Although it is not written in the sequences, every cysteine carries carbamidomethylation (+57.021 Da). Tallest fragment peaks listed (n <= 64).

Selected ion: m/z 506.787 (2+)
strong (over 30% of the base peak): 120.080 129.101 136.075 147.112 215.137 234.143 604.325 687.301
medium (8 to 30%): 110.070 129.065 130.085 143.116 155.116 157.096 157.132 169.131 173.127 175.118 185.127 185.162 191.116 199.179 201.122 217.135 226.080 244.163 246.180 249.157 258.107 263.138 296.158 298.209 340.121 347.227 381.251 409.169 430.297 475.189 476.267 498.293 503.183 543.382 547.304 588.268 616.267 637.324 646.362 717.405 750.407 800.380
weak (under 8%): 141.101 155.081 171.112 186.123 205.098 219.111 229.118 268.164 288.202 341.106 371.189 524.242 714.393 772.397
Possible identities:
1. [Gln->pyro-Glu]-QALIGAELSK - very strong
Mods: cyclisation to pyroglutamate on the N-terminus
Theoretical neutral mass: 1011.5601 Da
Precursor neutral mass: 1011.559 Da
Annotated peaks:
- y6, 604.325
- y1-H2O, 129.101
- y1, 147.112
- y2, 234.143
- int GAE, 258.107
- y1-NH3, 130.085
- y7, 717.405
- y3, 347.227
- b3, 296.158
- int ALI, 298.209
- y5, 547.304
- y4, 476.267
- a3, 268.164
- int IGAE, 371.189
- a2, 155.081

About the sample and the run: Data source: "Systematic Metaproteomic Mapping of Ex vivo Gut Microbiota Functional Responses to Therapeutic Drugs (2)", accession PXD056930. Conditions of this sample: organism: human gut metagenome; material: feces (ex vivo cultured gut microbiota). Proteolysis was carried out with trypsin. Instrument: Orbitrap Exploris 480; fragmentation: HCD.